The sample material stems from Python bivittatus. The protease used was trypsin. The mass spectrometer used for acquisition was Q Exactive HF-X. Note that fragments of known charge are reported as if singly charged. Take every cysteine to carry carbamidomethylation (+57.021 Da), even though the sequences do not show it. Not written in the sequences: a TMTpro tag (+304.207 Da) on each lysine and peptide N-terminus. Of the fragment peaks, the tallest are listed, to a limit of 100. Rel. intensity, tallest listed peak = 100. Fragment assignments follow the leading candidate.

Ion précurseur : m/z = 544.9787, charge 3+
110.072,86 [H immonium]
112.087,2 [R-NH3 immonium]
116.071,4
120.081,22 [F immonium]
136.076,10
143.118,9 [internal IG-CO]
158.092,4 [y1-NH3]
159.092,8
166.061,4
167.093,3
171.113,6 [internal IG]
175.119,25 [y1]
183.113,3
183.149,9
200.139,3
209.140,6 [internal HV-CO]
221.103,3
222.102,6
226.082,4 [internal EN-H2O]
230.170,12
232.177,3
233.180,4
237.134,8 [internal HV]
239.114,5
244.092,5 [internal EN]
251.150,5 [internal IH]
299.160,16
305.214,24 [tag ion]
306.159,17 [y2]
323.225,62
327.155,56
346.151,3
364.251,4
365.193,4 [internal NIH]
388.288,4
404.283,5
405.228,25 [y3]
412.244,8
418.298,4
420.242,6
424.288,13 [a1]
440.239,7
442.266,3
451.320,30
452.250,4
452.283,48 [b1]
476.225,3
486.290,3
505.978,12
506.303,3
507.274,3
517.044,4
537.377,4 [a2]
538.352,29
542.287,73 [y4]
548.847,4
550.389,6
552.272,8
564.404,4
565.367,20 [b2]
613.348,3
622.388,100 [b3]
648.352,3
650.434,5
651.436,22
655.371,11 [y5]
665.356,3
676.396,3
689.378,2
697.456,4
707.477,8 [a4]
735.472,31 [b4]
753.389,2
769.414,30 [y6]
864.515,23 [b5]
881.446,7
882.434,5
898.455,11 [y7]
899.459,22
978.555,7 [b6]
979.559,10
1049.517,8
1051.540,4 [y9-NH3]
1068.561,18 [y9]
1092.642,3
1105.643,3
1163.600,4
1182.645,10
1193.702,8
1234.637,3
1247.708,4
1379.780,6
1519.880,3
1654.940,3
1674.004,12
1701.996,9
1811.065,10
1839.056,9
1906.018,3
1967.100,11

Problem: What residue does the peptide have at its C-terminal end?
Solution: Arginine, i.e. R.

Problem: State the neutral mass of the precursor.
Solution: Evaluating 3 × (m/z − 1.00728) gives 1631.914 Da.

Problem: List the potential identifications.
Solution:
- FIGIENIHVMR (firm)